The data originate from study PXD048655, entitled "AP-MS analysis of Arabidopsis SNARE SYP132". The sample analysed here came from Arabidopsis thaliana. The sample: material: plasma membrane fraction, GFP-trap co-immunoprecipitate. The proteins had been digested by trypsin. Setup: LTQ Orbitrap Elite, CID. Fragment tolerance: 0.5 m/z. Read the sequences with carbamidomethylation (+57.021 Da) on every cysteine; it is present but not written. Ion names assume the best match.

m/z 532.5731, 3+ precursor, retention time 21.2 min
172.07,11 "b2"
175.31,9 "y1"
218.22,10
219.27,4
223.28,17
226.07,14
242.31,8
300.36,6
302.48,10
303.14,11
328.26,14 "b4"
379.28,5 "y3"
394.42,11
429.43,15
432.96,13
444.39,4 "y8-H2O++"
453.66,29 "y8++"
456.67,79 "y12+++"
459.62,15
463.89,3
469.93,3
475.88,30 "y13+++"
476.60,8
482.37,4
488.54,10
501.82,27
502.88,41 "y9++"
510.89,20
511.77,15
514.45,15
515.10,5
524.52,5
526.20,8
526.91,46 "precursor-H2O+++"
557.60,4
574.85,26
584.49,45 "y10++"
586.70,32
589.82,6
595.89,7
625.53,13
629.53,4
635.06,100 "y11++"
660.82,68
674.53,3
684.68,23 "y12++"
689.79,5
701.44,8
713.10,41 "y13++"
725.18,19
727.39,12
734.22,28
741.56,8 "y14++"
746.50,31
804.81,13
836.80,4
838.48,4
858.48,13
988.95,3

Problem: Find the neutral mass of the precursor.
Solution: By the relation M = (m/z − 1.00728) × 3, M is 1594.697 Da.

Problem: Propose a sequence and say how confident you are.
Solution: NGGVTYVHCTAGM(ox)GR (99%)

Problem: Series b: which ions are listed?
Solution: b2 and b4.